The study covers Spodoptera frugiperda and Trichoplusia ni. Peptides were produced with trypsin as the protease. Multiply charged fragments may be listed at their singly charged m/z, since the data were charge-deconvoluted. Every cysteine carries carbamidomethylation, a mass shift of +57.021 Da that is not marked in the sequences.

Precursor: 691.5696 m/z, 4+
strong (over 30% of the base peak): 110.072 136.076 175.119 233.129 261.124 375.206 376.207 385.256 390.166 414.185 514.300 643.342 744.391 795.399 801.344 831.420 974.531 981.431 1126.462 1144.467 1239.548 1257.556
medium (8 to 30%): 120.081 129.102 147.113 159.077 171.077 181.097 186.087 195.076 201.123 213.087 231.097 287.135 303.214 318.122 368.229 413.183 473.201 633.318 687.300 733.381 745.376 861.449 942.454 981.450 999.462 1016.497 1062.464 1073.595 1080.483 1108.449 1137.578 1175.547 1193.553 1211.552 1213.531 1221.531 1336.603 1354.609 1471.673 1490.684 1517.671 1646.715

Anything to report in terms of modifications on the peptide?
Yes, as follows: oxidation on M5.

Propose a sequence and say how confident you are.
EESHM(ox)LYHTLPYETGQSTEEPLR
Confidence: very high
Alternative assignments: none in contention

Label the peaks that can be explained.
- Imm-H, 110.07
- Imm-Y, 136.08
- int TG, 159.08
- y1+, 175.12
- int GQ, 186.09
- a2+, 231.10
- int PY-CO, 233.13
- int PY, 261.12
- int TGQ, 287.14
- y3-NH3+, 368.23
- y3+, 385.26
- int PYE, 390.17
- y4+, 514.30
- y5+, 643.34
- y6+, 744.39
- y7+, 831.42
- y8-NH3+, 942.45
- y9+, 1016.50
- b9-H2O+, 1126.46
- b9+, 1144.47
- b10-CH4SO+, 1193.55
- b10-H2O+, 1239.55
- b10+, 1257.56
- b11-H2O+, 1336.60
- b11+, 1354.61
- b12+, 1517.67
- b13+, 1646.72

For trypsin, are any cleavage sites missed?
None were missed.

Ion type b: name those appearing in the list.
b9, b10, b11, b12 and b13.

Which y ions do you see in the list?
y1, y3, y4, y5, y6, y7 and y9.

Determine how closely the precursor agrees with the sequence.
Using the theoretical m/z of 691.5696, one obtains an error of 0.0 ppm.